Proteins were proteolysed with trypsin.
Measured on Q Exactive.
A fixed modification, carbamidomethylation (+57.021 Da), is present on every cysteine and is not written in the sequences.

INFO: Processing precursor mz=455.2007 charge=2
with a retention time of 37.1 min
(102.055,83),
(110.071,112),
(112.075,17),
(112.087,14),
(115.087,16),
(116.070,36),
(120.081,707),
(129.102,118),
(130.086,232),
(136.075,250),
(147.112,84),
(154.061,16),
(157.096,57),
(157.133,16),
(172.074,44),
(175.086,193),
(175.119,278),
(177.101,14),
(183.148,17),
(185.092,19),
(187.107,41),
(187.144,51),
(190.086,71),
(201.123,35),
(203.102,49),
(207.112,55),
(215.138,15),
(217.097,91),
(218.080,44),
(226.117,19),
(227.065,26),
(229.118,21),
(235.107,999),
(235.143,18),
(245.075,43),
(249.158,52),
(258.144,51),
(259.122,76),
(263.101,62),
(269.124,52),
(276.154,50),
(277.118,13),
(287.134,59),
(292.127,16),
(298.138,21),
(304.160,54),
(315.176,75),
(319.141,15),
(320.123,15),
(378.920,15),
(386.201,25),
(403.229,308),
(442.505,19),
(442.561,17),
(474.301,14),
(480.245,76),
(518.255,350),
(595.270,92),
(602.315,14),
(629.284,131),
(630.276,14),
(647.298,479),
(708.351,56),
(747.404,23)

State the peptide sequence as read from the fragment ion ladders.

The precursor's neutral mass is 908.387 Da, given m/z 455.2007 and charge 2+.

Series: y; read from: C-terminus; start: water plus a proton (19.018):
y1 175.119: +156.101 = R
y2 304.160: +129.041 = E
y3 403.229: +99.069 = V
y4 518.255: +115.026 = D
y5 647.298: +129.043 = E
Beyond the last y ion, up to the whole peptide (MH+): 262.10 = possibly D + F, or M + M

Putting the steps together: [262.10 Da]EDVER. This is not a full sequence.

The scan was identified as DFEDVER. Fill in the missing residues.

262.10 Da is DF, whose residues add up to 262.095.
Its calculated mass is 908.388 Da, and the precursor gives 908.387.

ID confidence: 99%
Fragment assignments: 102.055 is E immonium, 112.087 is R-NH3 immonium, 120.081 is F immonium, 175.119 is y1, 201.123 is internal-VE-CO, 227.065 is internal-ED-H2O, 229.118 is internal-VE, 235.107 is a2, 245.075 is internal-ED, 263.101 is b2, 277.118 is internal-FE, 287.134 is y2-NH3, 304.160 is y2, 386.201 is y3-NH3, 403.229 is y3, 518.255 is y4, 629.284 is y5-H2O, 630.276 is y5-NH3, 647.298 is y5